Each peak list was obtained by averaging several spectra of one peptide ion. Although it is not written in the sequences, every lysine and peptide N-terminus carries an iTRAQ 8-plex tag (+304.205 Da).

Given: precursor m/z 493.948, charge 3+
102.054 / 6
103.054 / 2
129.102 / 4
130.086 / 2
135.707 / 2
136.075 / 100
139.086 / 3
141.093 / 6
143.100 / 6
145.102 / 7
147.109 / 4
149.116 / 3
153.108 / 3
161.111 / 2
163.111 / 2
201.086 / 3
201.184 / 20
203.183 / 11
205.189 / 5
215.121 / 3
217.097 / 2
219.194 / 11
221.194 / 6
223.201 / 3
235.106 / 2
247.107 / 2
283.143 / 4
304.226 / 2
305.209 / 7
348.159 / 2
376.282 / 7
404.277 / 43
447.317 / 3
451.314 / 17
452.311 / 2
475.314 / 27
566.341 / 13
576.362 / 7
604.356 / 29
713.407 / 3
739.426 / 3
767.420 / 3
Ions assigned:
- immonium E, 102.05
- immonium Y, 136.08
- int AE, 201.09
- cleaved tag, 305.21
- a1, 376.28
- b1, 404.28
- a2, 447.32
- y1, 451.31
- y1+i, 452.31
- b2, 475.31
- y2, 566.34
- a3, 576.36
- b3, 604.36
- y3, 713.41
- a4, 739.43
- b4, 767.42
Best hit: VAEYFDK [0.99]
Chemical formula: C55[13C]14H106N14[15N]2O19 | Calculated mass: 1478.8231 Da | Matched intensity: 69% | Bond coverage: 6 of 6 | Protein: Serine hydroxymethyltransferase 1, mitochondrial (SHM1, Q9SZJ5) | Location: 449-455 | Organism: Arabidopsis thaliana

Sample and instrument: The sample originates from Arabidopsis thaliana. Precursor fragmentation: HCD.